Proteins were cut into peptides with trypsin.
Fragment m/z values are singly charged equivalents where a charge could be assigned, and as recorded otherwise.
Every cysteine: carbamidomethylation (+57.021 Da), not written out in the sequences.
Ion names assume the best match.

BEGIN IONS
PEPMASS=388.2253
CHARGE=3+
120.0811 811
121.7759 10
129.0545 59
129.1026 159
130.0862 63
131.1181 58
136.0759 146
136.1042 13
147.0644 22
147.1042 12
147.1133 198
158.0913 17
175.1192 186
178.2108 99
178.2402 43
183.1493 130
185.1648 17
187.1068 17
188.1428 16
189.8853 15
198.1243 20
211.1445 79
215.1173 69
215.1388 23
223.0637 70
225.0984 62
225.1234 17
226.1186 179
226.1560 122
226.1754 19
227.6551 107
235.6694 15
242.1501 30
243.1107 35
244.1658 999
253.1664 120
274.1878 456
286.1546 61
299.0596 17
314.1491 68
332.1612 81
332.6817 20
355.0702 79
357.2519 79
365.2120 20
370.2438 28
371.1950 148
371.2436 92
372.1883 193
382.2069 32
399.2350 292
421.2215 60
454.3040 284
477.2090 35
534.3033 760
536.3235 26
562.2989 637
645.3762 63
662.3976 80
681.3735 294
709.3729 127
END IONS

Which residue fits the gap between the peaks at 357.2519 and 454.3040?
The gap amounts to 97.0521; the matching residue is proline (P) at residue mass 97.0528.

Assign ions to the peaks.
147.1133 [y1 +K], 244.1658 [y2 +P], 357.2519 [y3 +L], 454.3040 [y4 +P], 227.6551 [y4²⁺], 399.2350 [b3 +IRE], 562.2989 [b4 +Y], 709.3729 [b5 +F], 129.1026 [y1-H2O], 130.0862 [y1-NH3], 226.1560 [y2-H2O], 253.1664 [b2-NH3], 382.2069 [b3-NH3], 371.2436 [a3], 534.3033 [a4], 681.3735 [a5], 183.1493 [int(PL-CO)], 211.1445 [int(PL)], 120.0811 [imm F], 136.0759 [imm Y]

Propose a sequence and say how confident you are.
IREYFPLPK
Chance of being right: 0.99

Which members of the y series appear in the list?
y1, y2, y3 and y4.

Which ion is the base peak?
You are looking at y2 at m/z 244.1658, which corresponds to the last 2 residues (PK), charge 1+.

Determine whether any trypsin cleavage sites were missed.
Missed cleavages: 1; C-terminal to R2.

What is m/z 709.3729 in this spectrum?
What appears at m/z 709.3729 is b5, namely the first 5 residues (IREYF), charge 1+.